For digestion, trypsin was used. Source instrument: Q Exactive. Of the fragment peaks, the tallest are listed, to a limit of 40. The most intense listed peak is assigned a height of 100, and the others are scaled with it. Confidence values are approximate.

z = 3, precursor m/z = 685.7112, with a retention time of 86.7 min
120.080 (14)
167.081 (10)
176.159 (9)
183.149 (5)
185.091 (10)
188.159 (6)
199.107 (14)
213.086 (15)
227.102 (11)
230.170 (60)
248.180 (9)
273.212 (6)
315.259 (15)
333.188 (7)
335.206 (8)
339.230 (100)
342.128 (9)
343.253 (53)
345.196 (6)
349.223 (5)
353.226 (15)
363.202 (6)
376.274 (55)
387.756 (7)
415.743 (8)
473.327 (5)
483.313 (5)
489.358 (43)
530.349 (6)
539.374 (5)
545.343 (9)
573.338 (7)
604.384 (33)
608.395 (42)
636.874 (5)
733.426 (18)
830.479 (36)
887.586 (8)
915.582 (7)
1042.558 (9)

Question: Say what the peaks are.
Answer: 376.274 y1 +K[TMT6plex], 489.358 y2 +L, 604.384 y3 +D, 733.426 y4 +E, 830.479 y5 +P, 415.743 y5++, 1042.558 y7 +PD, 343.253 b1 +[TMT6plex]-I, 539.374 b3 +PV, 608.395 b4-H3PO4, 915.582 b7-H3PO4, 315.259 a1, 185.091 internal PD-CO, 199.107 internal PE-CO, 213.086 internal PD, 227.102 internal PE, 342.128 internal DPE, 230.170 whole tag

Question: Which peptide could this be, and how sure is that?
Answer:
1. [TMT6plex]-IPVS[Phospho]PPLPDPEDLK[TMT6plex] [confident]

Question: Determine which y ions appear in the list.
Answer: y1, y2, y3, y4, y5 and y7.

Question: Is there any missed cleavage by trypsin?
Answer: No missed cleavages.